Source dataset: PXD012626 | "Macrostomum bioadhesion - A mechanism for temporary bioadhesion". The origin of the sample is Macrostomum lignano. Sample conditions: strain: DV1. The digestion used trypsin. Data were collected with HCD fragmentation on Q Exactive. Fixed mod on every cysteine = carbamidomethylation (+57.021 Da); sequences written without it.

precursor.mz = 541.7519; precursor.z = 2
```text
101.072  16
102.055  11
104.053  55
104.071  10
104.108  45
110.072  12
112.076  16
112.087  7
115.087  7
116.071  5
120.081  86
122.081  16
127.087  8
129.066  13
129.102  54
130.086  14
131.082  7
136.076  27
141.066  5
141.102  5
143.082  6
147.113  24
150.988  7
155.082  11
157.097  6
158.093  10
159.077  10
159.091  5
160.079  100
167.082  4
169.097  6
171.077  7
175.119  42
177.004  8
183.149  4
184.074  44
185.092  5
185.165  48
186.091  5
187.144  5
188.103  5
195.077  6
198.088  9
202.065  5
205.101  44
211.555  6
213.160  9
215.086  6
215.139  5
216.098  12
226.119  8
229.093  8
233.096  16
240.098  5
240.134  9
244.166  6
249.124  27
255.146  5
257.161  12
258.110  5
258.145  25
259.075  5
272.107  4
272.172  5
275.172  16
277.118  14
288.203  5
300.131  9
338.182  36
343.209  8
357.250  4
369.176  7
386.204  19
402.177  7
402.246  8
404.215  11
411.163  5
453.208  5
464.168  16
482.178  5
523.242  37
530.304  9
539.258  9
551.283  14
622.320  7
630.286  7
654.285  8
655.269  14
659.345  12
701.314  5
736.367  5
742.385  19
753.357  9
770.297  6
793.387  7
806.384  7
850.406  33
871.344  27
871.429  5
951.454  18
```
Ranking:
1. MTGGNAFEQK: confident
Modifications: none; Elemental formula: C45H71N13O16S; Share of listed intensity explained: 37%; Bonds covered: 9 of 9; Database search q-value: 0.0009; Measured neutral mass: 1081.489 Da
Matched peaks: [(101.07, "immonium Q"), (102.06, "immonium E"), (104.05, "immonium M"), (120.08, "immonium F"), (129.10, "y1-H2O"), (130.09, "y1-NH3"), (147.11, "y1"), (198.09, "int. TGG-H2O"), (205.10, "a2"), (215.09, "b2-H2O"), (216.10, "int. TGG"), (229.09, "int. GGN"), (233.10, "b2"), (257.16, "y2-H2O"), (258.15, "y2-NH3"), (272.11, "b3-H2O"), (275.17, "y2"), (300.13, "int. GGNA"), (386.20, "y3-H2O"), (404.22, "y3"), (551.28, "y4"), (622.32, "y5"), (736.37, "y6"), (793.39, "y7"), (850.41, "y8"), (951.45, "y9")]